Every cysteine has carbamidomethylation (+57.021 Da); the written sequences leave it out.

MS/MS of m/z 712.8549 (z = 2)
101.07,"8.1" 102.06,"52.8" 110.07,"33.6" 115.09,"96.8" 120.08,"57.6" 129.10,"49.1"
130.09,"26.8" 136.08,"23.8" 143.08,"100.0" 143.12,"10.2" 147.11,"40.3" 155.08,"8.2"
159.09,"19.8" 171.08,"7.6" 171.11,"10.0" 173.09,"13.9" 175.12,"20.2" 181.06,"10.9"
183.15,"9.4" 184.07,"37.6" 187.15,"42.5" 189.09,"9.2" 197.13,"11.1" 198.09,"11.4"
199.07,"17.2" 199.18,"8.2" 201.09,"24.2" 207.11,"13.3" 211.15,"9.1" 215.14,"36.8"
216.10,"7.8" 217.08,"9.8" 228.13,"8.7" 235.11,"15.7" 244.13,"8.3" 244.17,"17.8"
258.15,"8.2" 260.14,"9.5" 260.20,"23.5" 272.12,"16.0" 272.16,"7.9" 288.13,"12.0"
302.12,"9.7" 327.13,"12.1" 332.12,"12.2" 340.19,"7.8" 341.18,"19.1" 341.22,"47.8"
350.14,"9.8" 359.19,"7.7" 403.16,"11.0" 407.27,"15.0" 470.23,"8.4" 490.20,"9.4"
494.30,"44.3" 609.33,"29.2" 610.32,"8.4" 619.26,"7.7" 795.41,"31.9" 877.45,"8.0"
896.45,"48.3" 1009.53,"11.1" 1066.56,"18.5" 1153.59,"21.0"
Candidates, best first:
1) AAESGLTWDSFLK (99%)
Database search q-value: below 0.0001
Species: Neurospora crassa
Measured neutral mass: 1423.695 Da
Residues the ladder does not order: none
Ions assigned: 102.06 immonium E | 115.09 a2 | 120.08 immonium F | 129.10 y1-H2O | 130.09 y1-NH3 | 143.08 b2 | 143.12 int(GL-CO) | 147.11 y1 | 159.09 immonium W | 171.11 int(GL) | 173.09 int(AE-CO) | 187.15 int(LT-CO) | 189.09 int(ES-CO) | 197.13 int(LT-H2O) | 199.07 int(ES-H2O) | 201.09 int(AE) | 207.11 int(SF-CO) | 215.14 int(LT) | 217.08 int(ES) | 235.11 int(SF) | 244.13 a3 | 258.15 int(SGL) | 260.14 int(TW-CO) | 260.20 y2 | 272.12 b3 | 272.16 int(GLT) | 288.13 int(TW) | 302.12 int(WD) | 332.12 int(DSF-H2O) | 350.14 int(DSF) | 359.19 int(SGLT) | 403.16 int(TWD) | 407.27 y3 | 494.30 y4 | 609.33 y5 | 795.41 y6 | 896.45 y7 | 1009.53 y8 | 1066.56 y9 | 1153.59 y10

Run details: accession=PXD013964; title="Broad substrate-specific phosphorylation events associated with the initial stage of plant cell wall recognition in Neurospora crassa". Biological source: Neurospora crassa. Recorded for this sample: strain: FGSC 2489; genotype: wild type; medium: Vogel's salts, pre-grown on 2% sucrose; treatment: D-xylose; dose: 2 mM; time: 2 minute. The digesting enzyme was trypsin. Acquisition was done on Q Exactive.